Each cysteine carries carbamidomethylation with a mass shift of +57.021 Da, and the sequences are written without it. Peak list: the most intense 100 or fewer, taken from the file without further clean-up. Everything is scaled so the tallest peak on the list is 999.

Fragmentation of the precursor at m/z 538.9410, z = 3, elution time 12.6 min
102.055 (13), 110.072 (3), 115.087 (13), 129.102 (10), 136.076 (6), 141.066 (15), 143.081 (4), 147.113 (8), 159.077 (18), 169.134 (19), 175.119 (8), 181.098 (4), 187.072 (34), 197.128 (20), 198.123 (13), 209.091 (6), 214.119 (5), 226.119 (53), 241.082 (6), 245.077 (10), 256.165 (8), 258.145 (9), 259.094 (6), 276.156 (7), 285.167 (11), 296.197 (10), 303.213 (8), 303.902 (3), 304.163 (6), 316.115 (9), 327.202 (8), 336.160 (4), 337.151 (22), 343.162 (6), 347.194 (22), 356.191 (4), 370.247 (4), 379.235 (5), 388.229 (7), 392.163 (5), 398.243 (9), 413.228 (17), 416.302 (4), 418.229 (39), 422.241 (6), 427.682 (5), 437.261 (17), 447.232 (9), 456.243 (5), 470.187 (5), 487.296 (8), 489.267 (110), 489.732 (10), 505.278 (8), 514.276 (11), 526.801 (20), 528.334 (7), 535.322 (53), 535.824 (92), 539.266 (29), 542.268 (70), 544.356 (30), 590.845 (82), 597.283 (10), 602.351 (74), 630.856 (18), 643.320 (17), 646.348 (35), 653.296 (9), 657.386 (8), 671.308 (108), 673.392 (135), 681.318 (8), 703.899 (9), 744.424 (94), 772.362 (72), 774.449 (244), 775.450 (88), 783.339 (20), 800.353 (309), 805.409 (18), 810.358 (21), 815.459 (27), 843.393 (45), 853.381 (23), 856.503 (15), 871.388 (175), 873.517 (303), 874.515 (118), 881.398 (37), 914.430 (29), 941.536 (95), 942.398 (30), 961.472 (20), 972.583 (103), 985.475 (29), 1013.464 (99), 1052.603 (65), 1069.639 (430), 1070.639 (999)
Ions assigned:
147.11  y1+
276.16  y2+
347.19  y3+
418.23  y4+
489.27  y5+
602.35  y6+
673.39  y7+
744.42  y8+
815.46  y9+
285.17  b2+
413.23  b3+
542.27  b4+
671.31  b5+
336.16  b5++
800.35  b6+
871.39  b7+
1013.46  b9+
129.10  y1-H2O+
258.15  y2-H2O+
653.30  b5-H2O+
392.16  b6-NH3++
853.38  b7-H2O+
427.68  b7-NH3++
514.28  a4+
643.32  a5+
772.36  a6+
843.39  a7+
985.48  a9+
214.12  int(AAA)
256.17  int(AAI)
327.20  int(AAAI)
343.16  int(EAAA)
102.06  E immonium
Candidates, best first:
  RQQEEEAAAIAAAEK - near certain
Chemical formula: C66H111N21O26
Calculated monoisotopic mass: 1613.8009 Da
Bonds covered: 13 of 14
Measured neutral mass: 1613.801 Da
Stretches of unproven order: R1-Q2

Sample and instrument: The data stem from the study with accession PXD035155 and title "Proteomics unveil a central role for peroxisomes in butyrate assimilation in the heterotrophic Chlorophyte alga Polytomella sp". The material is from Polytomella sp. SAG 198.80. Conditions of this sample: strain: SAG 198.80; material: cells; medium: HAP medium with acetate (1 gC/L); time: exponential growth phase. Protease: trypsin. Instrument: Q Exactive HF.